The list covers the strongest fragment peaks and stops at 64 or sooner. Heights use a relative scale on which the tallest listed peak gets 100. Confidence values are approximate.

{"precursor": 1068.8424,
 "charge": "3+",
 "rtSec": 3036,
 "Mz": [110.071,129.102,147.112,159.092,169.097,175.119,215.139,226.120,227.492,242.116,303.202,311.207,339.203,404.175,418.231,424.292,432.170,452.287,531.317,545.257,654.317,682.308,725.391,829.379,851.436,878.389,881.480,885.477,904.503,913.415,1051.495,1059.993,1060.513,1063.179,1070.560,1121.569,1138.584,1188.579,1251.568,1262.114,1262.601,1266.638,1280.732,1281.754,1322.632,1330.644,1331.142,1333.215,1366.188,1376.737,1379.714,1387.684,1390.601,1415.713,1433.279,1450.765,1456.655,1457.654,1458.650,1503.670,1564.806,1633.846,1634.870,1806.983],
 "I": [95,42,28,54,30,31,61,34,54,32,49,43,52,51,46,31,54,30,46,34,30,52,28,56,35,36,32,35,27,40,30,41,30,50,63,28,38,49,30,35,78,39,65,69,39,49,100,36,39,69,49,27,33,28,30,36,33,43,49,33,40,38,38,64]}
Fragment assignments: {"147.112": "y1 +K", "303.202": "y3 +GV", "418.231": "y4 +D", "531.317": "y5 +I", "881.480": "y8 +NHV", "1138.584": "y10 +QE", "1266.638": "y11 +Q", "1379.714": "y12 +L", "1450.765": "y13 +A", "1564.806": "y14 +N", "851.436": "y15^2 +H", "1188.579": "y21^2", "1262.114": "y22^2 +F", "1330.644": "y23^2 +H", "432.170": "b4", "545.257": "b5 +I", "682.308": "b6 +H", "829.379": "b7 +F", "1503.670": "b13", "913.415": "b16^2 +HNA", "129.102": "y1-H2O", "1121.569": "y10-NH3", "404.175": "a4", "654.317": "a6", "1063.179": "p-NH3^3", "110.071": "immonium H", "159.092": "immonium W", "1331.142": "y23^2+i"}
Leading candidate: GMGWIHFSSEEELHNALQQENHVIDGVK
Posterior probability: 99%
Modified residues: none
Elemental formula: C140H210N40O45S
Monoisotopic mass: 3203.5094 Da
Precursor error: -1.3 ppm
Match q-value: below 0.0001
Taxon: Bos taurus
Residues whose order the peaks leave open: G1-W4, S8-L13, Q19-E20, N21-V23, G26-V27

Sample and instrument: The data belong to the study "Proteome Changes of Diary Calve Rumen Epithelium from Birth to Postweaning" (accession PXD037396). Sample origin: Bos taurus. Sample details: strain: Holstein; material: rumen epithelium. The proteins had been digested by trypsin. MS2 spectra: HCD, acquired on Q Exactive HF.